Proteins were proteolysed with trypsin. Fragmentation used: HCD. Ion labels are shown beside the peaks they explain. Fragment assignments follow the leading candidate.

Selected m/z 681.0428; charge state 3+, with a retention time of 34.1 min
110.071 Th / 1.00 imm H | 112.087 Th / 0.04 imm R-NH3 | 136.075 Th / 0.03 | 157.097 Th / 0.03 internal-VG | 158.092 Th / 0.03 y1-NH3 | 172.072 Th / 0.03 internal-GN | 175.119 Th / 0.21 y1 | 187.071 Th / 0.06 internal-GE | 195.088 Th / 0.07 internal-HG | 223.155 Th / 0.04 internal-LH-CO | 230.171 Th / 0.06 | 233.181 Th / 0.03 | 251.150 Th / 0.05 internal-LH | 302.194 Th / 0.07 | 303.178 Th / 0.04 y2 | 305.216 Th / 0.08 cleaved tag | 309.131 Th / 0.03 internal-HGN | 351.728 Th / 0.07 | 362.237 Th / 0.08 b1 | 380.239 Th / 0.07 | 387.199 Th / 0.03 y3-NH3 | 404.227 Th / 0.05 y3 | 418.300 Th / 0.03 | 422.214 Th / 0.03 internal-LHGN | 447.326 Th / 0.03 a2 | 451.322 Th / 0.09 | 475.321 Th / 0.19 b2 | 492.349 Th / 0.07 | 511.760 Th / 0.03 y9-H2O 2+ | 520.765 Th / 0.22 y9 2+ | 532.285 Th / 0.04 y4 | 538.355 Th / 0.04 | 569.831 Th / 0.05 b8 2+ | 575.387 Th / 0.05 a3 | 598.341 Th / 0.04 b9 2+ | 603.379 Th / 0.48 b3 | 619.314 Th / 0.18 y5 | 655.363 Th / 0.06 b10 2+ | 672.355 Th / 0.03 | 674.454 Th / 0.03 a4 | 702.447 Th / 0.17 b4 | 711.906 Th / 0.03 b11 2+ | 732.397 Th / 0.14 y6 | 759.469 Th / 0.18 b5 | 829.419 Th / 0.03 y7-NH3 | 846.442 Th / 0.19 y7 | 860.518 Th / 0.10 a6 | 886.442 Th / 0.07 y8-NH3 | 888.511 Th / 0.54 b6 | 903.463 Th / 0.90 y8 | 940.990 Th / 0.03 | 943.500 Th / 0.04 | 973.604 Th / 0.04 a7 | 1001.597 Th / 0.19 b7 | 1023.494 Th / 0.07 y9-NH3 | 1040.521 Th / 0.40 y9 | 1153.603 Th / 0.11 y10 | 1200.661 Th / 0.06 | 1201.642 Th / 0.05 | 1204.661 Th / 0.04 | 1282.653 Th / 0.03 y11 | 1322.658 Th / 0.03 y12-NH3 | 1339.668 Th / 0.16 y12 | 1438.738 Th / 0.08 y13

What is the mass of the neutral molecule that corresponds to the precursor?
Result 2040.107 Da; calc: (m/z − 1.00728) × 3.

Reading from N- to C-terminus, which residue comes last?
That is arginine (R).

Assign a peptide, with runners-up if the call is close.
[TMTpro]-GLQVGELHGNLSQTQR (very strong)